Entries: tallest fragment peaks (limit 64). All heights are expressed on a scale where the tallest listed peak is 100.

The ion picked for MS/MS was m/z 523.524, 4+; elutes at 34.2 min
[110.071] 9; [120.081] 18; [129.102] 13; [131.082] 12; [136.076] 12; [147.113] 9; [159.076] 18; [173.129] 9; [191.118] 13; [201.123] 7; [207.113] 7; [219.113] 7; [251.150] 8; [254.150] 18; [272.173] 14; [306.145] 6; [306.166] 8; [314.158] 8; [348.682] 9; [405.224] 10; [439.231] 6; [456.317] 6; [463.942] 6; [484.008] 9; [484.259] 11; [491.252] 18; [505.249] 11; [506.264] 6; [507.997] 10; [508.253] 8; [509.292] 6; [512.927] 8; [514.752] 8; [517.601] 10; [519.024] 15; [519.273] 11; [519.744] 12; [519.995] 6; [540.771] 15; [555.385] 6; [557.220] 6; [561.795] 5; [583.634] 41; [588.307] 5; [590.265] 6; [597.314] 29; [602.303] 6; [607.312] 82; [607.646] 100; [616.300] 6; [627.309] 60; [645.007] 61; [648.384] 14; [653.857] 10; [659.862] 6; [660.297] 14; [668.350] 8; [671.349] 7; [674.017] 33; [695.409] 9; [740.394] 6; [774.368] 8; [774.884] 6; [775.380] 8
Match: ASLAGNRNSMVIHIPEEPR (90%)
Modifications: none
Molecular formula: C88H147N29O28S
Monoisotopic mass: 2090.0691 Da
Intensity explained: 58%
Cleavages seen: 7 of 18
Observed mass: 2090.067 Da
What each peak is:
- 110.071: imm H
- 131.082: a2
- 159.076: b2
- 173.129: int SL-CO
- 201.123: int SL
- 251.150: int IH
- 254.150: b3-H2O
- 272.173: y2
- 314.158: y5 2+
- 439.231: y7 2+
- 484.008: y17 4+
- 484.259: y17 4+ isotope
- 519.024: precursor-H2O 4+
- 519.273: precursor-NH3 4+
- 583.634: y15 3+
- 607.312: b17 3+
- 607.646: b17 3+ isotope
- 627.309: y5
- 645.007: y17 3+
- 674.017: y18 3+
- 740.394: y6

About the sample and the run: Frag. method: HCD. The sample consists of synthetic peptides.